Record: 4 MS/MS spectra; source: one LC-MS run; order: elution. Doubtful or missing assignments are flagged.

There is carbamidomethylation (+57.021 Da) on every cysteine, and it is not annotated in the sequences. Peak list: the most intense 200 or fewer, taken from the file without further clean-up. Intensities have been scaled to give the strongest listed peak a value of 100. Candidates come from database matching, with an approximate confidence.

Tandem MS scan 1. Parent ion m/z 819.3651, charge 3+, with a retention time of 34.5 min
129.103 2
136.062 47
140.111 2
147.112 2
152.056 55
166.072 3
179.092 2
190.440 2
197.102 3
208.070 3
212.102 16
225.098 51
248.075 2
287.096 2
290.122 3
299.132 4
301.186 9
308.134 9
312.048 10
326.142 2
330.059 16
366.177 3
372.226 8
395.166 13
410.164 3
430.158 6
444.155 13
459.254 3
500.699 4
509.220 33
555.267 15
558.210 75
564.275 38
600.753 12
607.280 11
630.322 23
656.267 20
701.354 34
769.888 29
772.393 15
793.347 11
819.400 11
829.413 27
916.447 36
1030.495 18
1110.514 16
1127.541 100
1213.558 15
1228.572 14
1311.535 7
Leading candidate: SHTS[+79.9663]EGAHLDITPNSGAAGNSAGPK (high); else SHT[+79.9663]SEGAHLDITPNSGAAGNSAGPK (very low)
Calculated monoisotopic mass: 2455.0765 Da | Precursor error: -1.2 ppm | Cleavages seen: 16 of 24
Ion assignments for the leading candidate:
129.10  y1-H2O
147.11  y1
197.10  a2
212.10  int. PN
225.10  b2
299.13  int. PNS
301.19  y3
308.13  b3-H2O
326.14  b3
366.18  int. HLD
372.23  y4
395.17  b4-H3PO4
444.16  b8++
459.25  y5
500.70  b9++
509.22  b10-H3PO4++
555.27  y13-H2O++
558.21  b10++
564.28  y13++
630.32  y7
656.27  b12-H2O++
701.35  y8
772.39  y9
829.41  y10
916.45  y11
1030.50  y12
1110.51  y13-NH3
1127.54  y13
1311.54  b12-H2O

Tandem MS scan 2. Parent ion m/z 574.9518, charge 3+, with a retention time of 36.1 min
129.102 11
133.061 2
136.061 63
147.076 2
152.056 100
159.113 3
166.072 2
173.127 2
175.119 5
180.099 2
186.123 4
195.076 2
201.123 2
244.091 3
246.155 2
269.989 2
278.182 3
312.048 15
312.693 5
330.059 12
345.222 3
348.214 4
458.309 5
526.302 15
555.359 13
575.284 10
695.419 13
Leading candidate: GKELSDQATAS[+79.9663]PIVAR (very high)
Calculated monoisotopic mass: 1721.8349 Da | Precursor error: -0.8 ppm | Cleavages seen: 6 of 15
Ion assignments:
175.12  y1
186.12  b2
246.16  y2
278.18  y5++
312.69  y6-H3PO4++
345.22  y3
348.21  y7-H3PO4++
458.31  y4
555.36  y5
695.42  y7-H3PO4

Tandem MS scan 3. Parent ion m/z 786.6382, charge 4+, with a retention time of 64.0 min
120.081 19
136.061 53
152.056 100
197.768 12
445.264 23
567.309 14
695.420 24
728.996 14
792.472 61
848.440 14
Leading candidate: LSGINEIPRPFS[+79.9663]PPVTSNTS[+79.9663]PPPAAPLAR (very low); else LS[+79.9663]GINEIPRPFS[+79.9663]PPVTSNTSPPPAAPLAR (very low); else LS[+79.9663]GINEIPRPFSPPVTSNTS[+79.9663]PPPAAPLAR (very low)
Ion assignments for the leading candidate:
120.08  imm F
445.26  y9++
695.42  y7
792.47  y8

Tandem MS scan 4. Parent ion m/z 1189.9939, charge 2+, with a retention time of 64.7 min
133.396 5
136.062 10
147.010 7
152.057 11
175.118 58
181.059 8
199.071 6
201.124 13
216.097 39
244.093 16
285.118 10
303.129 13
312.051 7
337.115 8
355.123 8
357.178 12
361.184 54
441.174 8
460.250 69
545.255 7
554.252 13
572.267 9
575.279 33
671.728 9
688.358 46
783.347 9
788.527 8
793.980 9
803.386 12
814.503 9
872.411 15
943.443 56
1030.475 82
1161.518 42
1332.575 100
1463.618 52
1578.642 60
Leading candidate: SQSSSLLDMGNMSAS[+79.9663]DLDVADR (very high)
Calculated monoisotopic mass: 2377.9767 Da | Precursor error: -1.5 ppm | Cleavages seen: 8 of 21
Ion assignments:
175.12  y1
199.07  b2-NH3
201.12  int. SL
216.10  b2
285.12  b3-H2O
303.13  b3
361.18  y3
460.25  y4
572.27  b6-H2O
575.28  y5
688.36  y6
803.39  y7
872.41  y8-H3PO4
943.44  y9-H3PO4
1030.48  y10-H3PO4
1161.52  y11-H3PO4
1332.58  y13-H3PO4
1463.62  y14-H3PO4
1578.64  y15-H3PO4

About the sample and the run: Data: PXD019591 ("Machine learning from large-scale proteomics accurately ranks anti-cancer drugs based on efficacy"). The sample was sourced from Homo sapiens. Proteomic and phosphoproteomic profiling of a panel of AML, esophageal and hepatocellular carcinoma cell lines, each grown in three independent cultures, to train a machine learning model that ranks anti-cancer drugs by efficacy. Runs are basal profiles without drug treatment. Protein cleavage by trypsin. Which instrument? Q Exactive Plus.